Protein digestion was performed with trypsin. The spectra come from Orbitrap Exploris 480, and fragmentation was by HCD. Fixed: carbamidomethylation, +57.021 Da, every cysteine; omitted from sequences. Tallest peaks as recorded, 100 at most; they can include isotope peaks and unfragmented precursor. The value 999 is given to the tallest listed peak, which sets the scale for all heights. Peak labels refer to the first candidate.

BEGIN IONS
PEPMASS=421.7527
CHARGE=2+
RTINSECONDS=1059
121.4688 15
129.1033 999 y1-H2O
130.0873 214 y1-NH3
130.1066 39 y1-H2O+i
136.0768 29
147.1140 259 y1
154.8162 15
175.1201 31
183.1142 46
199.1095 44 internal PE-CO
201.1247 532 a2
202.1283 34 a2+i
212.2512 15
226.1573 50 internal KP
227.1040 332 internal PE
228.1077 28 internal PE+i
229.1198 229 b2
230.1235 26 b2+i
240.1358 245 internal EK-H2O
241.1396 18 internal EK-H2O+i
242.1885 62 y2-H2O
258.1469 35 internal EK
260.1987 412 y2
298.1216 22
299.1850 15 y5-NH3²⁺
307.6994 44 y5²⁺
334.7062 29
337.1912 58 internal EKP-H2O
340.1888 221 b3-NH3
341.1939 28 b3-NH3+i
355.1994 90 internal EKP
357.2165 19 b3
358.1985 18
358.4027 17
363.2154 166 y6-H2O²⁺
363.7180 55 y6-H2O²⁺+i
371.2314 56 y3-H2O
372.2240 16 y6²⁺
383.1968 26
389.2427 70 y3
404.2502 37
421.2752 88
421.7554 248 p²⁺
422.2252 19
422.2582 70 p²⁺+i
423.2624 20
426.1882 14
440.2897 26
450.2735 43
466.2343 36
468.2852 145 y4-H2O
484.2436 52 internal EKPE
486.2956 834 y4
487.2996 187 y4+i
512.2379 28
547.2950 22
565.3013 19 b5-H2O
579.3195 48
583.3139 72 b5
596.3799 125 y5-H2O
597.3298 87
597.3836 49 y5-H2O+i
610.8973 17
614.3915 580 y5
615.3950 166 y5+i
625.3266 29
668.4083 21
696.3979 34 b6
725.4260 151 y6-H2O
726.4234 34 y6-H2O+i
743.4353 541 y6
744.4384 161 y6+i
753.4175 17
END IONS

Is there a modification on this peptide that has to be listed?
None.

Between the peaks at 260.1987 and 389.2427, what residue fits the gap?
The difference is 129.0440, which corresponds to glutamate (E), residue mass 129.0426.

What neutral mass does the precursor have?
841.491 Da [(m/z − 1.00728) × 2].

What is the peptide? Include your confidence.
VEKPEIK, 0.99

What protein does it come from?
Uncharacterized protein LOC113496134 (LOC113496134, A0A7E5VRY9), residues 839 to 845.